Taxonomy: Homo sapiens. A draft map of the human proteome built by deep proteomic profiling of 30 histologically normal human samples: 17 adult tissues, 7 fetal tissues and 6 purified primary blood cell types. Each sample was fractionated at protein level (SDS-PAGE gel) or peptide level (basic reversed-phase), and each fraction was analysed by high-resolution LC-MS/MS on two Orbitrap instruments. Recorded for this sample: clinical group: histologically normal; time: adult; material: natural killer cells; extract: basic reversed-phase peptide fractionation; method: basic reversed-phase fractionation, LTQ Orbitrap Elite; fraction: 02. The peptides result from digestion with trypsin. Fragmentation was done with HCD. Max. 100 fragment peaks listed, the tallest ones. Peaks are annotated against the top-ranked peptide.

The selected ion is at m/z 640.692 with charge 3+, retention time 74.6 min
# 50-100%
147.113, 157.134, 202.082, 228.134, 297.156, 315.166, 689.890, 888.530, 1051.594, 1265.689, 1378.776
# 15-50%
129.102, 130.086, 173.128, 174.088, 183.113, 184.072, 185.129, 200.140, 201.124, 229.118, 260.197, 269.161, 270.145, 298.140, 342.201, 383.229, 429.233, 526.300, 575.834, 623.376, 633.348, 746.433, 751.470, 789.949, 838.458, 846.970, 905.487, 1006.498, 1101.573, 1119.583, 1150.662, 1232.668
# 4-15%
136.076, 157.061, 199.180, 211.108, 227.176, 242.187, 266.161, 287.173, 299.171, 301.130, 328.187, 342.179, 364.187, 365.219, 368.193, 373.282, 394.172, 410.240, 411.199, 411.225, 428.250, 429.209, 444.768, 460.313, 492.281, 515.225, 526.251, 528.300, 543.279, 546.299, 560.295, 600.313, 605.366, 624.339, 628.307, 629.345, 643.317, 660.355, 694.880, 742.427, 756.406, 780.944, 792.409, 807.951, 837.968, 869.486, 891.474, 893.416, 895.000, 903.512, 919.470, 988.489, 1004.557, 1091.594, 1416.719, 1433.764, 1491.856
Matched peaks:
147.113: y1 +K
260.197: y2 +I
373.282: y3 +L
460.313: y4 +S
623.376: y5 +Y
751.470: y6 +K
888.530: y7 +H
444.768: y7++
1051.594: y8 +Y
526.300: y8++
1150.662: y9 +V
575.834: y9++
1265.689: y10 +D
633.348: y10++
1378.776: y11 +I
689.890: y11++
1491.856: y12 +I
746.433: y12++
789.949: y13++ +S
846.970: y14++ +N
903.512: y15++ +L
228.134: b2 +[Carbamyl]-AL
342.179: b3 +N
429.209: b4 +S
129.102: y1-H2O
130.086: y1-NH3
242.187: y2-H2O
605.366: y5-H2O
624.339: y10-H2O++
780.944: y13-H2O++
837.968: y14-H2O++
838.458: y14-NH3++
895.000: y15-NH3++
411.199: b4-H2O
200.140: a2
173.128: internal-SI-CO
174.088: internal-NS-CO
183.113: internal-SI-H2O
184.072: internal-NS-H2O
199.180: internal-II-CO
201.124: internal-SI
202.082: internal-NS
227.176: internal-II
229.118: internal-ID
266.161: internal-HK
297.156: internal-LNS-H2O
301.130: internal-YH
315.166: internal-LNS
328.187: internal-IDV
342.201: internal-IID
364.187: internal-YSL
428.250: internal-LNSI
429.233: internal-SIID
492.281: internal-KYSL
515.225: internal-DVYH
136.076: imm Y
Candidates, best first:
1. [Carbamyl]-ALNSIIDVYHKYSLIK (prob. 99%)
Modifications: carbamylation on the N-terminus
Formula: C89H142N22O25
Intensity explained: 71%
Bonds covered: 15 of 15
Protein match: Protein S100-A8 (S100A8, P05109)
Precursor neutral mass: 1919.054 Da